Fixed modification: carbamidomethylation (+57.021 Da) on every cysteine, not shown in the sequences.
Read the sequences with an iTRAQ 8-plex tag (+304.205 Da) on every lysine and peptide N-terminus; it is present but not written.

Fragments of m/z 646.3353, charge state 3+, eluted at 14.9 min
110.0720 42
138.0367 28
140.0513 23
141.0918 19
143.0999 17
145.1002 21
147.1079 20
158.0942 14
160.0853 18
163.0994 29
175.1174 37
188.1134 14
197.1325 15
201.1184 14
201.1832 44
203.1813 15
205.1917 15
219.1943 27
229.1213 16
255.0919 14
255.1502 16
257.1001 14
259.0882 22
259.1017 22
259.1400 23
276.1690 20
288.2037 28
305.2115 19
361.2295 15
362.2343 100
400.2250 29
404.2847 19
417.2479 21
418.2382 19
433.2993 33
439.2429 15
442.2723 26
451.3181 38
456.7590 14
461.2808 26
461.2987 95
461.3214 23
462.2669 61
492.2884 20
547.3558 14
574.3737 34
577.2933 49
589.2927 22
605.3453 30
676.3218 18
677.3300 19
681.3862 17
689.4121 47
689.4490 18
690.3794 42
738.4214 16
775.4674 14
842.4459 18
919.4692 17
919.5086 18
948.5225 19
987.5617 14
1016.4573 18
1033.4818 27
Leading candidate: GVIDSQNNDLDSVTR
Match confidence: almost certain
Modifications: only the fixed ones; Formula: C72[13C]7H133N24[15N]O31; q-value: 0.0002; Source protein: CCR4-NOT transcription complex subunit (Ahy_A02g009473, A0A445EHC9); Protein's organism: Arachis hypogaea; Precursor neutral mass: 1935.984 Da
Peak annotations: 175.1174 y1, 276.1690 y2, 462.2669 y4, 577.2933 y5, 690.3794 y6, 1033.4818 y9, 362.2343 b1, 461.2987 b2, 689.4121 b4, 158.0942 y1-NH3, 259.1400 y2-NH3, 1016.4573 y9-NH3, 433.2993 a2, 305.2115 tag ion

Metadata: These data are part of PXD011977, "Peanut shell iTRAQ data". The sample derives from Arachis hypogaea. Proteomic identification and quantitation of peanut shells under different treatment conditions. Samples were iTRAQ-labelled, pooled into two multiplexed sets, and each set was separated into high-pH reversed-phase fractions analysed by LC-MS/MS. The sample: run type: fraction series; material: shell; extract: high-pH reversed-phase peptide fraction; itraq channels: mixed treatment conditions. The digestion used trypsin. Which instrument? TripleTOF 5600.